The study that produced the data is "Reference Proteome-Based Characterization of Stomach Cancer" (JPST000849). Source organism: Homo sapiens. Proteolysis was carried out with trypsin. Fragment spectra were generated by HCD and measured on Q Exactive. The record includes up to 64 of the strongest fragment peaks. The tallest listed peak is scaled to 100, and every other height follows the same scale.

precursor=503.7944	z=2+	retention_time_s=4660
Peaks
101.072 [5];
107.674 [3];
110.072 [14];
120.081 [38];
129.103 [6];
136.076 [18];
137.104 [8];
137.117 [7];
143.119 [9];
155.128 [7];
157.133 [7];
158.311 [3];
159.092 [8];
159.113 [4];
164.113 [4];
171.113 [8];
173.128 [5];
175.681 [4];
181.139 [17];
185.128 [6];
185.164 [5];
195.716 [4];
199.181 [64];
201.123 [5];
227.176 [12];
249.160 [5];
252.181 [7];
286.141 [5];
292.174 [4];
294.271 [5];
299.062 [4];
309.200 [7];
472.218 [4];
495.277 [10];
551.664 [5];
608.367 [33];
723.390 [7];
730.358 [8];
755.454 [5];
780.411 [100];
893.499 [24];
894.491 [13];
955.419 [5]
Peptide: LLGDLWQR(+6.02)
Match confidence: 99%
Modifications: a heavy SILAC label on R8
Chemical formula: C40[13C]6H73N13O12
Calculated mass: 1005.5703 Da
Mass error: +3.9 ppm
Backbone bonds with an ion: 7 of 7
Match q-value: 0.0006
Observed mass: 1005.574 Da
Residues the ladder does not order: none
Matched peaks: y1 181.139; y2 309.200; y3 495.277; y4 608.367; y5 723.390; y6 780.411; y7 893.499; b2 227.176; y1-NH3 164.113; y2-NH3 292.174; a2 199.181; internal-LG-CO 143.119; internal-LG 171.113; internal-LGD 286.141; internal-GDLW 472.218; imm Q 101.072; imm W 159.092